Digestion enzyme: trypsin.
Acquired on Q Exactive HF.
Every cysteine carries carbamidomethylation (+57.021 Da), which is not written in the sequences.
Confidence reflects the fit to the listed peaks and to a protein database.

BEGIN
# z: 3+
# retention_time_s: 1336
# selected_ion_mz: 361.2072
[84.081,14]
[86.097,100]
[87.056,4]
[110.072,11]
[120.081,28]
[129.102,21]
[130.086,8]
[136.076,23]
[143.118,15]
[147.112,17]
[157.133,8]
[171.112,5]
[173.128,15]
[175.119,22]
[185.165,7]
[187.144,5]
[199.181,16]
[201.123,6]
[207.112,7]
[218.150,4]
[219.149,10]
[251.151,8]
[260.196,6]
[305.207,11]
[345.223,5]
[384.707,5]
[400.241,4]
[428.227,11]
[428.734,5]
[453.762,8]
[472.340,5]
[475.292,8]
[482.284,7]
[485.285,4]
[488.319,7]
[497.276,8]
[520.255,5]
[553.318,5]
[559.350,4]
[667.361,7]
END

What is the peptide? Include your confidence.
LLSTNAHLGR
Confidence: very strong, 99%

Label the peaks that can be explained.
Imm-L/I at 86.10, Imm-N at 87.06, Imm-H at 110.07, internal LG-28 at 143.12, internal LG at 171.11, internal LS-28 at 173.13, y1 at 175.12, a2 at 199.18, internal LS at 201.12, internal HL at 251.15, y3 at 345.22, y7^2 at 384.71, y8^2 at 428.23, y4 at 482.28, y5 at 553.32, y6 at 667.36